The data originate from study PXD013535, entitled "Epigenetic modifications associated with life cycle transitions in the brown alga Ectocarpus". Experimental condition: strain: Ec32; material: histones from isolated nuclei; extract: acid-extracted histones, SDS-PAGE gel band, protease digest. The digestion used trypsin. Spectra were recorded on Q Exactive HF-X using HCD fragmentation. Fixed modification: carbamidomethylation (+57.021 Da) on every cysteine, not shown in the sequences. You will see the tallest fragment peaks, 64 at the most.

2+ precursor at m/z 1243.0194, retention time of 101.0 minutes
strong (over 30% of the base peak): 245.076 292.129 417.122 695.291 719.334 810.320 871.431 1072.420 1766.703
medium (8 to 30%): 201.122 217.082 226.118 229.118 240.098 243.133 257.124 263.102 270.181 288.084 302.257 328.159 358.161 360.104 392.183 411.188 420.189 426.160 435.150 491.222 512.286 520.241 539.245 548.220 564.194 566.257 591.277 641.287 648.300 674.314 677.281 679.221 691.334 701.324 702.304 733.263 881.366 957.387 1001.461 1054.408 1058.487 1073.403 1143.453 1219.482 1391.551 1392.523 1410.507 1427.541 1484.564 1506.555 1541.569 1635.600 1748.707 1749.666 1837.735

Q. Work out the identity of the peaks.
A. 719.334 b6+, 1766.703 y16+, 1072.420 y9+, 695.291 y6+, 810.320 y7+, 292.129 int YQ, 245.076 int ED, 417.122 int GDDE, 648.300 b5+, 229.118 b2+, 702.304 b6-NH3+, 566.257 int PQGGPE, 392.183 b3+, 257.124 int QQ, 520.241 b4+, 957.387 y8+, 1541.569 y14+, 288.084 int GDD, 701.324 b6-H2O+, 328.159 int QQA, 201.122 a2+, 435.150 int DFGD, 1748.707 y16-H2O+, 243.133 y2-H2O+, 420.189 int YQQ, 733.263 int PEEDFD, 1837.735 y17+, 1058.487 b10+, 360.104 int DDE, 1427.541 y12+, 677.281 y6-H2O+, 1749.666 y16-NH3+, 1054.408 y9-H2O+, 548.220 y5+, 226.118 int PQ, 1484.564 y13+, 491.222 int YQQA, 358.161 y3-H2O+, 217.082 int ED-CO, 1001.461 b9+, 263.102 int DF

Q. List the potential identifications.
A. DLYQQAPQGGPEEDFDFGDDEL, confident